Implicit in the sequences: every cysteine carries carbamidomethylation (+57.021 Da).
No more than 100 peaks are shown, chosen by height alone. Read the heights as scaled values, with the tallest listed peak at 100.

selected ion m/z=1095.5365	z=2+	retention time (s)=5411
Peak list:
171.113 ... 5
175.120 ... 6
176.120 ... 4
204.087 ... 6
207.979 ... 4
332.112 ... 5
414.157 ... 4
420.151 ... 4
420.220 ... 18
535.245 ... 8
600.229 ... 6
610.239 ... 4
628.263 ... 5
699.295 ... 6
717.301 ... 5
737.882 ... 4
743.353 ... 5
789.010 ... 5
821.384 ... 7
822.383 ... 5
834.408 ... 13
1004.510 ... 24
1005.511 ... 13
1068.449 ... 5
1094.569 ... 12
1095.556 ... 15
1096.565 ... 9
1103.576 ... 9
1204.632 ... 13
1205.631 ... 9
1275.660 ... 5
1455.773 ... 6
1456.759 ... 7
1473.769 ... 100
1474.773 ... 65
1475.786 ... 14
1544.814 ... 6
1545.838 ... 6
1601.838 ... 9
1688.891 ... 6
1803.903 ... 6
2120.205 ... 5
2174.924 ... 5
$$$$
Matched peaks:
m/z 175.120: y1
m/z 420.220: y4
m/z 535.245: y5
m/z 834.408: y7
m/z 1004.510: y9
m/z 1103.576: y10
m/z 1204.632: y11
m/z 1275.660: y12
m/z 1473.769: y14
m/z 1544.814: y15
m/z 1601.838: y16
m/z 1688.891: y17
m/z 1803.903: y18
m/z 171.113: b2
m/z 717.301: b8
m/z 1455.773: y14-H2O
m/z 1456.759: y14-NH3
m/z 628.263: b7-H2O
m/z 699.295: b8-H2O
m/z 332.112: internal SED
m/z 1005.511: y9 M+1
m/z 1205.631: y11 M+1
m/z 1474.773: y14 M+1
m/z 1475.786: y14 M+2
Sequences that fit: {"VASEDSGAPTATVGLWIDTGSR": 0.99}
Calculated mass: 2189.0600 Da
Matched intensity: 76%
Bonds covered: 14 of 21
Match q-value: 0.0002
Order not shown by the fragments: V1-A2, S3-E4, P9-T10, G14-L15, W16-I17, T19-S21

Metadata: The protease here was trypsin. The peptides were measured on Q Exactive HF.